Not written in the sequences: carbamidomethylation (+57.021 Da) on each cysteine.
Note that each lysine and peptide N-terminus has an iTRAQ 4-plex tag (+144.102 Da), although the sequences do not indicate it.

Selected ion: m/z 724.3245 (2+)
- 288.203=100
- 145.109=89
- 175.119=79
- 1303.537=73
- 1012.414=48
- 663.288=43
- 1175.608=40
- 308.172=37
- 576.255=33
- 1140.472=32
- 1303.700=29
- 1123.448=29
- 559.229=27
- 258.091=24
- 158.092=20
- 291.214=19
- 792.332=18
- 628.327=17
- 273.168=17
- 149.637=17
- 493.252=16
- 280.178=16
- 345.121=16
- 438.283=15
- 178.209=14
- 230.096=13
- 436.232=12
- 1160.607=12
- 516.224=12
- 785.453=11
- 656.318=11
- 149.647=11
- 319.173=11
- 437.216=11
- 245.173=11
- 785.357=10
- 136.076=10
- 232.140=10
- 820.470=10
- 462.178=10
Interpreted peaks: intact tag (145.109), y1 (175.119), y9 (1012.414), y6 (663.288), b1 (308.172), y5 (576.255), y10 (1140.472), y10-NH3 (1123.448), y5-NH3 (559.229), int(PC) (258.091), y1-NH3 (158.092), y7 (792.332), b3 (493.252), a1 (280.178), int(SPC) (345.121), int(PC-CO) (230.096), b2 (436.232), b4 (656.318), y3 (319.173), b5 (785.357), imm Y (136.076), y2 (232.140), y4-NH3 (462.178)
Proposed peptide: YQGYESPCSGR
Conf.: 99%
Alternatives: -
Mods: only the fixed ones | Monoisotopic mass: 1446.6320 Da | Protein's organism: Mus musculus | Residues the ladder does not order: P7-C8

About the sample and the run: The sample was taken from Mus musculus. Enzyme: trypsin. The experiment used Q Exactive as its mass spectrometer.